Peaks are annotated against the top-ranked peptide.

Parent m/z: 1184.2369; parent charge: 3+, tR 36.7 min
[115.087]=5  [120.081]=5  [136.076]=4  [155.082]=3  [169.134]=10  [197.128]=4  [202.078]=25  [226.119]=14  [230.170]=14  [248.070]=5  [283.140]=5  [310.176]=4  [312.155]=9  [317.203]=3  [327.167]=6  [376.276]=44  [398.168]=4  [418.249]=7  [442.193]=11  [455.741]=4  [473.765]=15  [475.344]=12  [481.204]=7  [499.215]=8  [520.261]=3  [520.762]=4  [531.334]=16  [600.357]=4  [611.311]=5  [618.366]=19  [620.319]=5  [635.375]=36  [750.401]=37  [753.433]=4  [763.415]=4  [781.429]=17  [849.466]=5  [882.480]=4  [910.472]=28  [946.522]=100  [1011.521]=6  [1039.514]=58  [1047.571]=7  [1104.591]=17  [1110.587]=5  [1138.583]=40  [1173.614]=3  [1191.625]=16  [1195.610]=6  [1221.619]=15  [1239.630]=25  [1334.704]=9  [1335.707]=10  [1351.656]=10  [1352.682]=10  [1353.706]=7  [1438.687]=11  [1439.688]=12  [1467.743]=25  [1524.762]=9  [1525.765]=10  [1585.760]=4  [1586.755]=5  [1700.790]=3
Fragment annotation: 376.276 (y1 +K(tmt)) | 475.344 (y2 +V) | 635.375 (y3 +C(cam)) | 750.401 (y4 +D) | 849.466 (y5 +V) | 946.522 (y6 +P) | 473.765 (y6(2+)) | 1047.571 (y7 +T) | 1104.591 (y8 +G) | 1191.625 (y9 +S) | 1351.656 (y10 +C(cam)) | 1438.687 (y11 +S) | 1585.760 (y12 +F) | 1700.790 (y13 +D) | 317.203 (b1 +(tmt)-S) | 418.249 (b2 +T) | 531.334 (b3 +L) | 618.366 (b4 +S) | 781.429 (b5 +Y) | 910.472 (b6 +E) | 1039.514 (b7 +E) | 1138.583 (b8 +V) | 1239.630 (b9 +T) | 1467.743 (b11 +LD) | 1524.762 (b12 +G) | 1173.614 (y9-H2O) | 600.357 (b4-H2O) | 763.415 (b5-H2O) | 1221.619 (b9-H2O) | 1334.704 (b10-H2O) | 753.433 (a5) | 882.480 (a6) | 1011.521 (a7) | 1110.587 (a8) | 155.082 (int(GP)) | 169.134 (int(PV-CO)) | 197.128 (int(PV)) | 226.119 (int(PQ)) | 248.070 (int(SC(cam))) | 283.140 (int(GPQ)) | 312.155 (int(PVD)) | 327.167 (int(PQT)) | 398.168 (int(DGPQ)) | 442.193 (int(PQTD)) | 120.081 (F immonium) | 136.076 (Y immonium) | 230.170 (tag ion) | 1335.707 (b10-H2O+i) | 1439.688 (y11+i) | 1525.765 (b12+i) | 1586.755 (y12+i)
Proposed peptide: (tmt)-STLSYEEVTLDGPQTDFSC(cam)SGTPVDC(cam)VK(tmt)
Probability: 0.99
Mods: a TMT 6/10/11-plex tag on the N-terminus, carbamidomethylation on C19, carbamidomethylation on C26 and a TMT 6/10/11-plex tag on K28
Chemical formula: C146[13C]8H242N34[15N]2O55S2
Source protein: 5'-nucleotidase SurE (surE, A0A411DS38)
Observed mass: 3549.689 Da
Peptide ends: one end was not made by the enzyme

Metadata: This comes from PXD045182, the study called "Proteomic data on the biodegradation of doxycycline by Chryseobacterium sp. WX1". Species: Chryseobacterium sp. P567. Recorded for this sample: strain: WX1; material: cells; time: 24 h; medium: doxycycline degradation medium. Proteolysis: trypsin. The peptide ions were fragmented by HCD; the mass spectrometer was Orbitrap Exploris 480.